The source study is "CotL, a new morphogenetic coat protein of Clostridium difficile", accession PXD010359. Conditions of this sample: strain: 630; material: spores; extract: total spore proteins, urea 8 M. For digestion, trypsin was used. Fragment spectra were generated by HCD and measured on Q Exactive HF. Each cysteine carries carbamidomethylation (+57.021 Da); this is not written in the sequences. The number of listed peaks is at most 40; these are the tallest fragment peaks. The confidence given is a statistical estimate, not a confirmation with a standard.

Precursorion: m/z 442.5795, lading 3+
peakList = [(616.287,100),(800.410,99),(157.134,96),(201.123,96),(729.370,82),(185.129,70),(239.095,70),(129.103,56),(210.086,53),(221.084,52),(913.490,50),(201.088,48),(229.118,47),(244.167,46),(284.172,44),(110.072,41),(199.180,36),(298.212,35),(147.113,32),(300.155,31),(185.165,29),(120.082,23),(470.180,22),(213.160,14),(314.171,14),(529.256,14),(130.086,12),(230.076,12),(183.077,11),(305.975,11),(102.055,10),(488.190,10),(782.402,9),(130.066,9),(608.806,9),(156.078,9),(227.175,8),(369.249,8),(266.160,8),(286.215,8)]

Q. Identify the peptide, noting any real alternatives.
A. VEALLAISNMHK
Estimated probability: 0.99
Alternatives: nothing close

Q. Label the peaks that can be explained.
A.
m/z 616.287: y5
m/z 800.410: y7
m/z 157.134: internal-AL-CO
m/z 201.123: a2
m/z 729.370: y6
m/z 185.129: internal-AL
m/z 129.103: y1-H2O
m/z 913.490: y8
m/z 201.088: internal-EA
m/z 229.118: b2
m/z 284.172: y2
m/z 110.072: imm. H
m/z 199.180: internal-LL-CO
m/z 298.212: internal-ALL
m/z 147.113: y1
m/z 300.155: b3
m/z 470.180: internal-SNMH
m/z 314.171: internal-EAL
m/z 529.256: y4
m/z 130.086: y1-NH3
m/z 183.077: internal-EA-H2O
m/z 102.055: imm. E
m/z 782.402: y7-H2O
m/z 227.175: internal-LL
m/z 369.249: internal-ALLA
m/z 266.160: y2-H2O

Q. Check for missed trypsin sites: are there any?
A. No missed cleavages.

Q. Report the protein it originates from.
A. Transcriptional regulator, SorC family (cggR, Q181U1), residues 311 to 322.

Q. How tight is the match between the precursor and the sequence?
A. The calculated m/z is 442.5797, so the error is -0.5 ppm.